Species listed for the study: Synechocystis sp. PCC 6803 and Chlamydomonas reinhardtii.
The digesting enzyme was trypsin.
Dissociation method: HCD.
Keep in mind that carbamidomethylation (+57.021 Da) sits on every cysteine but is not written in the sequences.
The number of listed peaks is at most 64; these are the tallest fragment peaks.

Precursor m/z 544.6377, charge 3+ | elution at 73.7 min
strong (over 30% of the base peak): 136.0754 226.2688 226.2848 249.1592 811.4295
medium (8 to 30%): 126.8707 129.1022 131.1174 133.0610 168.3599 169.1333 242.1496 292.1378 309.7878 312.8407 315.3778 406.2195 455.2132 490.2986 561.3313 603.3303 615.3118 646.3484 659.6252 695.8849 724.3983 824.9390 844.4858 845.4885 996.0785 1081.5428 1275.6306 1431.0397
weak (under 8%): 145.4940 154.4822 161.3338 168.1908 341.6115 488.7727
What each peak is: 136.0754 = Imm-Y | 242.1496 = b2 | 646.3484 = y12 2+ | 561.3313 = y6 | 455.2132 = internal PLED | 1081.5428 = y10 | 490.2986 = y5 | 724.3983 = y7 | 129.1022 = y1-H2O | 695.8849 = y13 2+
Putative peptide: LQVPLEDLYAGGTKK (fairly confident, 90%)
PTMs: none; Chemical formula: C74H122N18O23; Share of listed intensity explained: 29%; Source protein: DnaJ-like protein (CHLRE_17g701500v5, A0A2K3CNY6); Organism: Chlamydomonas reinhardtii; Order not fixed by the main ion series: L1-Q2, P4-L5, E6-L8, G11-K15